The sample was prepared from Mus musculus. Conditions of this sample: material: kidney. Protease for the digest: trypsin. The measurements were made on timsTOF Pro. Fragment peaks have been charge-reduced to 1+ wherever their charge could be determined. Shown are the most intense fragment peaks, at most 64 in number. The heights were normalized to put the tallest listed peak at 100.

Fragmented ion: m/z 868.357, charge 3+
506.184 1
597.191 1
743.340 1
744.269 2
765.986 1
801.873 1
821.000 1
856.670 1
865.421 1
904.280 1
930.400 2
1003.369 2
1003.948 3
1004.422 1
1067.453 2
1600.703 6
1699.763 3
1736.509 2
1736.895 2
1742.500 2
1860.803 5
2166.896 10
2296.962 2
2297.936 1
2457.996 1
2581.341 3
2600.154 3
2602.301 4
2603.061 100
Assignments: y9 (1067.453); y12^2 +GFK(+86.04) (743.340); y13 +D (1600.703); y14 +V (1699.763); y15^2 +C(+57.02) (930.400); y16^2 +F (1003.948); y17 +C(+57.02) (2166.896); y18^3 +E (765.986); b5 (597.191); b6 +F (744.269); b7 +C(+57.02) (904.280); b8 +V (1003.369); precursor (2603.061)
Best match: GSYEC(+57.02)FC(+57.02)VDGFK(+86.04)SMSTHYGER
Probability: 40%
Neutral mass: 2602.049 Da